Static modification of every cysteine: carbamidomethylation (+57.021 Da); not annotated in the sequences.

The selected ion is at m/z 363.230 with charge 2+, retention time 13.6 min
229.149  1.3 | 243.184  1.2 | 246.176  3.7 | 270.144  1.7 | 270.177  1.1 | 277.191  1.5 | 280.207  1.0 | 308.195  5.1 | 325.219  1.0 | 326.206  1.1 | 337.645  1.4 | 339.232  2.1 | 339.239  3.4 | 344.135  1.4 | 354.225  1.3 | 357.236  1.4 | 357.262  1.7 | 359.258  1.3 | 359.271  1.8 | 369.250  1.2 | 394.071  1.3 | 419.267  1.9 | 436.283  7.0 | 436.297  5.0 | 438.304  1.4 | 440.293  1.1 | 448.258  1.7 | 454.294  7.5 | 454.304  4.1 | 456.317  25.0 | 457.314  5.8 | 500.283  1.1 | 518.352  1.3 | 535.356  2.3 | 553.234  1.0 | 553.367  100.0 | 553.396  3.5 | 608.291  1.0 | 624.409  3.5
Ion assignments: 270.144 b3, 277.191 y5^2+, 308.195 PPI internal, 339.239 PIK internal, 354.225 parent-H2O^2+, 359.271 y3, 438.304 y4-H2O, 456.317 y4, 553.367 y5, 624.409 y6
Sequence: TAPPIKV
Est. probability: 0.98
Molecular formula: C34H60N8O9; Calculated mass: 724.4483 Da; Explained intensity: 69%; Bonds covered: 4 of 6; Observed mass: 724.445 Da; Order not fixed by the main ion series: I5-V7

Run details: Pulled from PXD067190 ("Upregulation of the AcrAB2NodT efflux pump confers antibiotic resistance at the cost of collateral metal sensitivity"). The sample was taken from Caulobacter vibrioides. Recorded for this sample: material: whole cells (total protein fraction). The peptides come from proteins digested with trypsin. The data come from timsTOF Pro.